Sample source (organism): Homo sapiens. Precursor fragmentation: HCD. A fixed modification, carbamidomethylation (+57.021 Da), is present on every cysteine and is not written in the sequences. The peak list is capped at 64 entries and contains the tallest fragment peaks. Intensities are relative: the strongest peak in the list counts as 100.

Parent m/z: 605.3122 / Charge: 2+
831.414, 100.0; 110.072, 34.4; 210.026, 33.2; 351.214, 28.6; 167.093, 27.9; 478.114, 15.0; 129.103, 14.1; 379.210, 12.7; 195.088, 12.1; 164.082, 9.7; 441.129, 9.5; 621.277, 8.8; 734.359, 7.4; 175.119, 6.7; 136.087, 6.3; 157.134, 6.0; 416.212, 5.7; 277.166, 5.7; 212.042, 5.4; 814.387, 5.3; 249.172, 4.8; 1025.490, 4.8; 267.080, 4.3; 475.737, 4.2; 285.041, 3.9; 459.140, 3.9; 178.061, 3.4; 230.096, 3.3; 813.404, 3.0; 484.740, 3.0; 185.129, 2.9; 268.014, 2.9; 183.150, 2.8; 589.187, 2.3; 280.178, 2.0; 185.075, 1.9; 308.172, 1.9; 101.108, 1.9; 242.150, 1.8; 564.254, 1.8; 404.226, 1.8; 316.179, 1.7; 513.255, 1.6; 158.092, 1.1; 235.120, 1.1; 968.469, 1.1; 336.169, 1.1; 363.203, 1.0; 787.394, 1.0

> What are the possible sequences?
ALGHPLGCTGAR
Probability: 0.99
Not ruled out: none

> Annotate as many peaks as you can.
- y8, 831.414
- immonium H, 110.072
- a4, 351.214
- int(GH-CO), 167.093
- b4, 379.210
- int(GH), 195.088
- y6, 621.277
- y7, 734.359
- y1, 175.119
- a2, 157.134
- y8 2+, 416.212
- y8-NH3, 814.387
- y10, 1025.490
- y9-H2O 2+, 475.737
- y8-H2O, 813.404
- y9 2+, 484.740
- b2, 185.129
- int(LGH), 308.172
- b3, 242.150
- y5, 564.254
- y4, 404.226
- y10 2+, 513.255
- y1-NH3, 158.092
- int(HP), 235.120
- y9, 968.469

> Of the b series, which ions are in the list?
b2, b3 and b4.